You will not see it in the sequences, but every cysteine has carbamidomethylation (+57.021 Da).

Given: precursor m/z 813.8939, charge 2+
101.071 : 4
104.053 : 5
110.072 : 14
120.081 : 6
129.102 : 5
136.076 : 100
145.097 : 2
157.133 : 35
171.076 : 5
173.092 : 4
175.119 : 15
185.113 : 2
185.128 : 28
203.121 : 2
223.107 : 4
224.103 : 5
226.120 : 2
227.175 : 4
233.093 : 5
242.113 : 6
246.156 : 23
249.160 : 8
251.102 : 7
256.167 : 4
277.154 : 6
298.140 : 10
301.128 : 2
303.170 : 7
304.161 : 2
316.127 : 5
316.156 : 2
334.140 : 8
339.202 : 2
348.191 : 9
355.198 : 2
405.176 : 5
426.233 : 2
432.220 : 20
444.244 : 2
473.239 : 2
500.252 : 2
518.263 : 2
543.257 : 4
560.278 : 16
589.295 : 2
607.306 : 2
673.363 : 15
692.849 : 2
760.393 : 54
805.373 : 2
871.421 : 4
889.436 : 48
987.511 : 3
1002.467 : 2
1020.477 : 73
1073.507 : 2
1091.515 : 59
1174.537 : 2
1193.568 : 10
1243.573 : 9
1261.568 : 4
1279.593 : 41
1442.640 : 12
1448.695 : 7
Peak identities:
101.071 → Imm-Q
104.053 → Imm-M
136.076 → Imm-Y
145.097 → internal TA-CO
157.133 → a2
173.092 → internal TA
175.119 → y1
185.128 → b2
223.107 → internal YS-CO
233.093 → internal YS-H2O
246.156 → y2
249.160 → internal LY-CO
251.102 → internal YS
277.154 → internal LY
348.191 → b3
432.220 → y4
518.263 → b5-H2O
543.257 → y5-NH3
560.278 → y5
589.295 → b6-H2O
607.306 → b6
673.363 → y6
760.393 → y7
805.373 → parent-NH3++
871.421 → y8-H2O
889.436 → y8
1002.467 → y9-H2O
1020.477 → y9
1073.507 → y10-H2O
1091.515 → y10
1279.593 → y12
Sequences that fit:
#1 ALYSTAMESIQGEAR	very high, 99%
Mods: none | Monoisotopic mass: 1625.7719 Da | Share of listed intensity explained: 79% | Cleavages seen: 11 of 14 | Residues whose order the peaks leave open: A1-L2, S4-T5, G12-E13

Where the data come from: The sample analysed here came from Homo sapiens. Sample conditions: strain: MCF7; material: whole cell lysate; extract: affinity pull-down on immobilised UNC0965 (biotinylated UNC0638). Digest: trypsin. Instrument for these spectra: Q Exactive. The peak lists were processed by MaxQuant, which moves fragments of known charge to their 1+ m/z.